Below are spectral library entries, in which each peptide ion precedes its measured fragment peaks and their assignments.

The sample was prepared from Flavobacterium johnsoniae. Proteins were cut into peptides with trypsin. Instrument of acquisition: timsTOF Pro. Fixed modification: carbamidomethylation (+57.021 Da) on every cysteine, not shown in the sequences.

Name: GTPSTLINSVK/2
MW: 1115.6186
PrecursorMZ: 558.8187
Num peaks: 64
244.104 2
268.133 3
285.152 3
299.137 6
327.131 2
352.166 3
357.185 2
373.172 5
380.160 4
382.216 2
390.198 15
398.166 2
414.199 4
433.094 3
447.260 9 y4
450.186 2
453.174 2
458.224 2
471.189 2
480.284 5
493.286 3
497.235 2
501.194 2
503.279 4
512.302 2
516.225 2
538.262 2
543.272 2
577.261 5
611.281 3
632.357 3
660.328 2
673.420 6 y6
675.404 5
689.386 3
696.375 2
705.353 4
712.331 2
723.366 49
749.419 2
756.462 4 y7-H2O
767.306 2
774.478 23 y7
818.439 3
828.356 2
837.385 3
838.467 6
843.479 2 y8-H2O
853.487 2
861.505 18 y8
886.432 44
905.486 2
915.441 4
918.529 2
939.518 3
955.453 5
958.562 75 y9
973.462 20
1059.590 3 y10
1065.480 3
1098.562 4
1102.524 5
1117.576 4
1119.610 100
Assignment confidence: near certain